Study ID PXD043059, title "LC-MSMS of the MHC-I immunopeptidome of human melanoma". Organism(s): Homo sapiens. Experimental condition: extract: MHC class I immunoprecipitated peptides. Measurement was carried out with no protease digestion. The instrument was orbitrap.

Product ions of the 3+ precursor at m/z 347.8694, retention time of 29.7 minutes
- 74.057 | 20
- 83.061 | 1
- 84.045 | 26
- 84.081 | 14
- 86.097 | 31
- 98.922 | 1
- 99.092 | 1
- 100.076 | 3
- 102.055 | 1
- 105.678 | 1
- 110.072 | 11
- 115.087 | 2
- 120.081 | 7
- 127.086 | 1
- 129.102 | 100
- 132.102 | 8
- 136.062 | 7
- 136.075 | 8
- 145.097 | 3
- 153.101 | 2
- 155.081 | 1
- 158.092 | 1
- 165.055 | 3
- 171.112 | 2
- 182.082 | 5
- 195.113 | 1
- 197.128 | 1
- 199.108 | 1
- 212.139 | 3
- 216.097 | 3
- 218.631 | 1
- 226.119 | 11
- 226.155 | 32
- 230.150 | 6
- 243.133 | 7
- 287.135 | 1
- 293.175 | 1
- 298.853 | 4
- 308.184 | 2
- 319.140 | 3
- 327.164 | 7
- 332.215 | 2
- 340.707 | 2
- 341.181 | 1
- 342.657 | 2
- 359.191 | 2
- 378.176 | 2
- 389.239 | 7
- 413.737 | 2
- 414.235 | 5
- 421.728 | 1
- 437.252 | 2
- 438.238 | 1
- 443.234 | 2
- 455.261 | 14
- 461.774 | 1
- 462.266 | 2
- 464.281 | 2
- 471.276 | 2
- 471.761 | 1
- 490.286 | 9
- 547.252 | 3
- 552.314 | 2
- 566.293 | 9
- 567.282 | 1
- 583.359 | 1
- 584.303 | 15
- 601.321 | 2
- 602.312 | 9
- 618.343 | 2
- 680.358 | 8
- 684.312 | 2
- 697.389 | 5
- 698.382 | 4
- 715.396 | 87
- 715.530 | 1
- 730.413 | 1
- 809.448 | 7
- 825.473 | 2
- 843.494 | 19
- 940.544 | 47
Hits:
- TPKPQTKEL | 0.99
Chemical formula: C46H80N12O15
Error: -0.2 ppm
Share of listed intensity explained: 49%
Backbone bonds with an ion: 7 of 8
Source protein: Phosphatidylinositol 4,5-bisphosphate 3-kinase catalytic subunit delta isoform (PIK3CD, O00329)
Position in protein: 706-714
Residues the ladder does not order: K7-E8
Peak annotations: 84.045 (immonium E-H2O) | 84.081 (immonium K-NH3) | 86.097 (immonium L/I) | 102.055 (immonium E) | 132.102 (y1) | 171.112 (a2) | 199.108 (b2) | 243.133 (y2-H2O) | 327.164 (internal-PQT) | 341.181 (internal-TKE-H2O) | 359.191 (internal-TKE) | 389.239 (y3) | 413.737 (y7-NH3^2) | 455.261 (internal-KPQT) | 461.774 (y8-H2O^2) | 462.266 (y8-NH3^2) | 490.286 (y4) | 552.314 (b5) | 584.303 (internal-PQTKE) | 601.321 (y5-NH3) | 618.343 (y5) | 697.389 (y6-H2O) | 715.396 (y6) | 843.494 (y7) | 940.544 (y8)